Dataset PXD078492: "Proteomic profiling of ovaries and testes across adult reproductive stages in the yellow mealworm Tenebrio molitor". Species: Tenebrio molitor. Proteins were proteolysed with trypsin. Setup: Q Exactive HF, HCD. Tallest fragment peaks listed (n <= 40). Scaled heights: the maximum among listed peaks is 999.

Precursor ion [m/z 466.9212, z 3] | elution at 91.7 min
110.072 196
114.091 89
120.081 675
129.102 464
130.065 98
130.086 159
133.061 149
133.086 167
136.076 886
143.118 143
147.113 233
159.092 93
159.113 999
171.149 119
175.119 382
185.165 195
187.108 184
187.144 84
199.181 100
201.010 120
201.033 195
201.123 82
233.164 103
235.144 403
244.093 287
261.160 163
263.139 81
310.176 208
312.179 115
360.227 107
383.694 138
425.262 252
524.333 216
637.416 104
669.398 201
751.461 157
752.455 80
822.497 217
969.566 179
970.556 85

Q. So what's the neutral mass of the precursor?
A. Neutral mass = 3 × (m/z − 1.00728) = 1397.742 Da.

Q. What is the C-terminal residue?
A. That is arginine (R).

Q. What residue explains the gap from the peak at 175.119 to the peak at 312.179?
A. Between the peaks lies a gap of 137.060, matching histidine (H), for which the residue mass is 137.059.

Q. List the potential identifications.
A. SVDQFANLVLHR, 99%

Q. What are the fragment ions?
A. 110.07 is imm(H), 120.08 is imm(F), 159.11 is a2, 175.12 is y1, 187.11 is b2, 244.09 is internal DQ, 312.18 is y2, 425.26 is y3, 524.33 is y4, 637.42 is y5, 751.46 is y6, 822.50 is y7, 969.57 is y8

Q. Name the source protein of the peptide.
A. Pre-mRNA-processing factor 17 (GEV33_009316, A0A8J6HFK5), residues 582 to 593.

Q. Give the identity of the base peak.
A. The ion observed at m/z 159.113 is a2. It represents the first 2 residues (SV), charge 1+, minus CO.

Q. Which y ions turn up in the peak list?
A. y1, y2, y3, y4, y5, y6, y7 and y8.

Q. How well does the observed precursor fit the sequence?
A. The calculated value is m/z 466.9211, and the resulting error is +0.2 ppm.